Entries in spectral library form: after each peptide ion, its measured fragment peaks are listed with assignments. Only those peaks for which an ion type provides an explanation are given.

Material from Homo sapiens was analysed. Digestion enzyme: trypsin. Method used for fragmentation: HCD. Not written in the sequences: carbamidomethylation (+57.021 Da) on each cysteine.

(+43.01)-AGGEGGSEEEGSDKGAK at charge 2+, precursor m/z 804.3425
Mz 115.050 h 19 annotation b1
Mz 129.102 h 46 annotation y1-H2O
Mz 147.112 h 19 annotation y1
Mz 172.072 h 37 annotation b2
Mz 187.071 h 30 annotation internal-GE
Mz 218.150 h 18 annotation y2
Mz 229.093 h 49 annotation b3
Mz 244.093 h 43 annotation internal-GGE
Mz 275.171 h 34 annotation y3
Mz 301.113 h 22 annotation internal-GGEG
Mz 358.135 h 23 annotation b4
Mz 403.266 h 54 annotation y4
Mz 518.292 h 20 annotation y5
Mz 625.778 h 56 annotation y13++
Mz 662.346 h 49 annotation y7
Mz 747.321 h 41 annotation y16++
Mz 791.389 h 59 annotation y8
Mz 902.416 h 16 annotation y9-H2O
Mz 920.430 h 46 annotation y9
Mz 1049.473 h 26 annotation y10
Mz 1136.503 h 37 annotation y11
Mz 1193.527 h 33 annotation y12
Mz 1250.548 h 100 annotation y13
Assignment confidence: near certain